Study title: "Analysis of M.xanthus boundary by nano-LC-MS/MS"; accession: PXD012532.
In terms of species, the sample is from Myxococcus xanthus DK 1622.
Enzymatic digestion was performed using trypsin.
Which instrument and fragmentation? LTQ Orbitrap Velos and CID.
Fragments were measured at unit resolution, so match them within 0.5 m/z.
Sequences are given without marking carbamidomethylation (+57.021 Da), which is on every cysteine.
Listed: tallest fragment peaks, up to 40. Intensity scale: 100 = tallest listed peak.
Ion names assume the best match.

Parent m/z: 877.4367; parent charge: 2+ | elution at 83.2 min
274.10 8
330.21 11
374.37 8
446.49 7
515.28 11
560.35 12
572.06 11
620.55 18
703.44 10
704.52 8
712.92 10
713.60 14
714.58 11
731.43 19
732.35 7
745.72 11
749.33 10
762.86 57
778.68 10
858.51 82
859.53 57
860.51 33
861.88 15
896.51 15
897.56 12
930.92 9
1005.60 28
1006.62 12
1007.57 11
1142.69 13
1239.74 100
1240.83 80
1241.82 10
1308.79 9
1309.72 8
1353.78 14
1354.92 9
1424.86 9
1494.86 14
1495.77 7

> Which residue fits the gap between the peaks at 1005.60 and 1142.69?
The gap comes to 137.09. The residue that fits is histidine (H), residue mass 137.06.

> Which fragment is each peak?
330.21 = b3 | 446.49 = y4 | 515.28 = b5 | 572.06 = y9^2+ | 620.55 = y10^2+ | 712.92 = y12^2+ | 731.43 = b7-H2O | 749.33 = b7 | 762.86 = y13^2+ | 858.51 = y7 | 859.53 = y7 M+1 | 896.51 = b8 | 1005.60 = y8 | 1006.62 = y8 M+1 | 1142.69 = y9 | 1239.74 = y10 | 1240.83 = y10 M+1 | 1308.79 = b11 | 1309.72 = b11 M+1 | 1353.78 = y11 | 1354.92 = y11 M+1 | 1424.86 = y12 | 1494.86 = b13 | 1495.77 = b13 M+1

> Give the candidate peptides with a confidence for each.
1) MVVANPHFPWEGELK (99%)

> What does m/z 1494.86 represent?
The peak at m/z 1494.86 is the ion b13, which here means the first 13 residues (MVVANPHFPWEGE), charge 1+.